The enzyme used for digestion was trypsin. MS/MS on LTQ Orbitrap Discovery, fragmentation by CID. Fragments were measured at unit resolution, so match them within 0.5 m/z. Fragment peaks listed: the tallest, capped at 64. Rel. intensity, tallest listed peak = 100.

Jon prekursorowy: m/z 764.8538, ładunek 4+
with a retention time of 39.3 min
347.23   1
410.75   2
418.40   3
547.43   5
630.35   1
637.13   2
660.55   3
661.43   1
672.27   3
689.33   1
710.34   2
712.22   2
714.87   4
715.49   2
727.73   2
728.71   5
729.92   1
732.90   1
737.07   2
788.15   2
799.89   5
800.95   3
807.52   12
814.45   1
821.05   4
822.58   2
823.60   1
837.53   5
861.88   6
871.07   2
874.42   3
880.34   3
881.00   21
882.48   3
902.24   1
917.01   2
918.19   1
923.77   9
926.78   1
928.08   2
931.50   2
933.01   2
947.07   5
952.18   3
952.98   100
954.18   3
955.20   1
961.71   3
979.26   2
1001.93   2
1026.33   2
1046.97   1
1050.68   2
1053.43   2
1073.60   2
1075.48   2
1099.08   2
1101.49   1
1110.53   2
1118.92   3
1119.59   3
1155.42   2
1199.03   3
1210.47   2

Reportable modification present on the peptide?
Yes, this peptide carries oxidation on M14, carbamidomethylation on C16 and carbamidomethylation on C20.

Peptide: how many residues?
26 residues.

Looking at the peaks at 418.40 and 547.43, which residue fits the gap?
Peak-to-peak difference 129.03; matches glutamate (E), residue mass 129.04.

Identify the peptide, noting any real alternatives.
- SLSEGYPTAQHEKM[Oxidation]LC[Carbamidomethyl]DSWC[Carbamidomethyl]IEAATR 0.90

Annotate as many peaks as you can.
m/z 418.40: y4
m/z 547.43: y5
m/z 660.55: y6
m/z 881.00: y22³⁺
m/z 923.77: y23³⁺
m/z 952.98: y24³⁺
m/z 714.87: b13²⁺
m/z 1199.03: b20²⁺
m/z 807.52: a8 or y20³⁺
m/z 661.43: y6 iso1

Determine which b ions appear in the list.
b13 and b20.

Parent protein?
Very long-chain specific acyl-CoA dehydrogenase, mitochondrial (Acadvl, P50544), residues 589 to 614.